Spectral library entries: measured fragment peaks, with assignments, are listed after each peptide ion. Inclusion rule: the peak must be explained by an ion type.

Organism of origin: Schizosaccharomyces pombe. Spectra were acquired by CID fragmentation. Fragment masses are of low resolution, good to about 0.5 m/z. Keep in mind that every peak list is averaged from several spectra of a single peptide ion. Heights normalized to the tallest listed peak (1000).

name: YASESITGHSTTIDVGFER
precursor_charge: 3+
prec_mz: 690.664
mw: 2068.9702
mzs: [235.20,451.30,452.30,508.30,509.30,519.30,568.00,607.40,608.40,609.30,618.40,631.50,660.00,666.10,674.90,710.40,722.40,723.40,732.50,767.20,773.00,782.00,810.80,875.00,909.60,918.70,936.50,1124.60]
intensities: [57,142,42,406,85,65,66,271,70,129,65,64,122,212,193,136,352,170,230,112,187,138,275,83,158,1000,86,39]
assignment: ["b2","y3","y3 isotope","y4","y4 isotope","y9^2","b11^2","y5","y5 isotope","b12-H2O^2","b12^2","y11^2","y12^2","b13-H2O^2","b13^2","y13^2","y6","y6 isotope","b14^2","y14^2","b15-H2O^2","b15^2","y15^2 or b16^2","y16^2 or b17-H2O^2","y17-H2O^2","y17^2","y8","y10"]
Conf.: very strong, 99%

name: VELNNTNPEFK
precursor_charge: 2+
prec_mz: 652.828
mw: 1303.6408
mzs: [201.20,229.20,294.20,342.30,405.30,423.30,456.40,520.30,521.30,538.90,553.30,570.20,603.40,616.40,617.30,735.30,767.30,768.30,769.20,785.30,831.40,849.40,850.40,946.50,963.30,964.40,1011.60,1012.60,1058.60,1059.50,1060.50,1076.60,1077.60,1158.60,1159.50]
intensities: [58,177,186,98,50,86,75,851,250,1000,51,112,102,97,127,371,79,299,73,212,83,326,216,73,447,243,107,50,59,167,99,539,238,85,57]
assignment: ["a2","b2","y2","b3","y3-H2O","y3","b4","y4","y4 isotope","y9^2","b5-NH3","b5","y10^2","y5-H2O","y5-NH3","y6","b7-H2O","b7-NH3","b7-NH3 isotope","b7","y7-H2O","y7","y7 isotope","y8-NH3","y8","y8 isotope","b9","b9 isotope","y9-H2O","y9-NH3","y9-NH3 isotope","y9","y9 isotope","b10","b10 isotope"]
Conf.: very strong, 99%

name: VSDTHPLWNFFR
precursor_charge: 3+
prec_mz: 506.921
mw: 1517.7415
mzs: [322.30,403.40,525.90,540.40,558.90,583.30,584.30,609.60,658.00,667.00,710.30,979.60,980.60]
intensities: [26,24,22,33,45,53,13,125,47,847,1000,59,29]
assignment: ["y2","b4","b9^2","b5","y8^2","y4","y4 isotope","y9^2","y10-H2O^2","y10^2","y11^2","y7","y7 isotope"]
Conf.: very strong, 99%

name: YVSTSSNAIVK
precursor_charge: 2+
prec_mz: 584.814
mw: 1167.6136
mzs: [235.20,263.10,350.20,451.20,520.20,538.20,575.70,631.50,632.60,718.40,719.50,819.40,820.40,888.50,906.40,907.50,923.40,924.40]
intensities: [264,190,26,25,265,63,522,92,30,132,32,94,35,30,1000,347,19,10]
assignment: ["a2","b2","b3","b4","b5-H2O","b5","prec-H2O^2","y6","y6 isotope","y7","y7 isotope","y8","y8 isotope","y9-H2O","y9","y9 isotope","b9","b9 isotope"]
Conf.: very strong, 99%

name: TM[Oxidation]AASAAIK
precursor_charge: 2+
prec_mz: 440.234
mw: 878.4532
mzs: [249.10,302.10,320.20,389.80,391.20,431.00,489.30,490.30,560.40,561.40,602.30,631.40,632.40,715.40,733.30,778.40]
intensities: [162,22,61,82,31,709,66,16,204,27,21,1000,157,27,23,21]
assignment: ["b2","b3-H2O","b3","y8^2","b4","prec-H2O^2","y5","y5 isotope","y6","y6 isotope","b7-H2O","y7","y7 isotope","b8-H2O","b8","y8"]
Conf.: very strong, 99%

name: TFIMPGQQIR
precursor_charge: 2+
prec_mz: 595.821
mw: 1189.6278
mzs: [221.10,249.00,349.80,362.10,465.20,471.60,493.00,493.90,587.00,698.40,699.50,829.40,830.60,942.40]
intensities: [70,136,102,225,83,112,315,41,170,1000,125,314,43,148]
assignment: ["a2","b2","y6^2","b3","a4","y8^2","b4","b4 isotope","prec-H2O^2","y6","y6 isotope","y7","y7 isotope","y8"]
Conf.: very strong, 99%